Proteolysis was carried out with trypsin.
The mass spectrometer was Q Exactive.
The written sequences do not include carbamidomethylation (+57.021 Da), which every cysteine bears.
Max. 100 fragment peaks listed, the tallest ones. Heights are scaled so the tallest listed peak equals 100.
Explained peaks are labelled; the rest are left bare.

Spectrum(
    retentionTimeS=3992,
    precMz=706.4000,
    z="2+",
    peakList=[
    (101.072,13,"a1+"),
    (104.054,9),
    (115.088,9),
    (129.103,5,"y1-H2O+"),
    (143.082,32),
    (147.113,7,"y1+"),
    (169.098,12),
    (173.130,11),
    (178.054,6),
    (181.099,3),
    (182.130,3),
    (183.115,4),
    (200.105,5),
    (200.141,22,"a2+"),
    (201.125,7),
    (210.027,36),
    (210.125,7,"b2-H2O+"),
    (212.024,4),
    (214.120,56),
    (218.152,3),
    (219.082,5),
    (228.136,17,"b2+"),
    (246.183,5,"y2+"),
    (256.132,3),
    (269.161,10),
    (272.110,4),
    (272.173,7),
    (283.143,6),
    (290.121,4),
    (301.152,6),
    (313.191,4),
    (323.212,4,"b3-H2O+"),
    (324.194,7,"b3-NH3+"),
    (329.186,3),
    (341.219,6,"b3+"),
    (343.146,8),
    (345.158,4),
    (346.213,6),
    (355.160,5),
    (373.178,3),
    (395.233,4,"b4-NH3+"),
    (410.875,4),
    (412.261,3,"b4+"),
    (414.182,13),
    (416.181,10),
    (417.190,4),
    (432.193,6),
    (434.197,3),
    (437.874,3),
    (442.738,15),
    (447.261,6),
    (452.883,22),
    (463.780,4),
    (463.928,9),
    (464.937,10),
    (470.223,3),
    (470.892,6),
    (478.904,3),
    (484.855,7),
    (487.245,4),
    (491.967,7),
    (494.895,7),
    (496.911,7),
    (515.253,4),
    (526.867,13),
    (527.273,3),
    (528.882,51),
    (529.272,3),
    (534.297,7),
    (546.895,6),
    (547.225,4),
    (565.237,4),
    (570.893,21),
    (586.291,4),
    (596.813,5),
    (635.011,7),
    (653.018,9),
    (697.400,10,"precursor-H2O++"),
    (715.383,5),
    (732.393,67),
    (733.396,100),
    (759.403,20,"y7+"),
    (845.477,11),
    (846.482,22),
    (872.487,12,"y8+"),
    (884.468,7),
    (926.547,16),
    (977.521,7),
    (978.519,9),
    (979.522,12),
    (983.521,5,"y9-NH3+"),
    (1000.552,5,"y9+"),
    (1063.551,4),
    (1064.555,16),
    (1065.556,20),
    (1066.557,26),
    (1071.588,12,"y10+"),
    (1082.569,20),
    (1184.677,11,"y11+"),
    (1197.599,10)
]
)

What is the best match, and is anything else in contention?
QVIAQIGNENVVK (almost certain)

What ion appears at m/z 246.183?
The peak at m/z 246.183 belongs to y2+, i.e. the last 2 residues (VK), charge 1+.

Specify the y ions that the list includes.
y1, y2, y7, y8, y9, y10 and y11.

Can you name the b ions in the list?
b2, b3 and b4.